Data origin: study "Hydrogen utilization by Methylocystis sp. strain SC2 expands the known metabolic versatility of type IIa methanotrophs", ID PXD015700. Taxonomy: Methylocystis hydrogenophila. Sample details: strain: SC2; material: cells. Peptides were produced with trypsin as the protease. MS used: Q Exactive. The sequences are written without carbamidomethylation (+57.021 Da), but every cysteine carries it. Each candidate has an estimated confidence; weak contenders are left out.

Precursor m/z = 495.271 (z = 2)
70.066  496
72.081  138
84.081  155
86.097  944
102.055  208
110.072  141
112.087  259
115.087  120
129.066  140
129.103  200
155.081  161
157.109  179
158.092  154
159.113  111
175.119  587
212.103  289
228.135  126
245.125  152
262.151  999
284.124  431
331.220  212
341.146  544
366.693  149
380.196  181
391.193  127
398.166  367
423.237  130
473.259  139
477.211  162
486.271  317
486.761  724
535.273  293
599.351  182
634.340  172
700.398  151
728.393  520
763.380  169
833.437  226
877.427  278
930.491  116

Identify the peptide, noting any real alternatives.
RTVLEESR - almost certain

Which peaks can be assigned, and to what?
- y2, 262.15
- Imm-L/I, 86.10
- p-NH3++, 486.76
- y1, 175.12
- b6, 728.39
- p-H2O++, 486.27
- Imm-R-NH3, 112.09
- y7, 833.44
- Imm-E, 102.06
- b5, 599.35
- y1-H2O, 157.11
- y1-NH3, 158.09
- y2-NH3, 245.13
- a6, 700.40
- Imm-V, 72.08
- y3, 391.19

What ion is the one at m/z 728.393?
Peak m/z 728.393 -> b6: the first 6 residues (RTVLEE), charge 1+.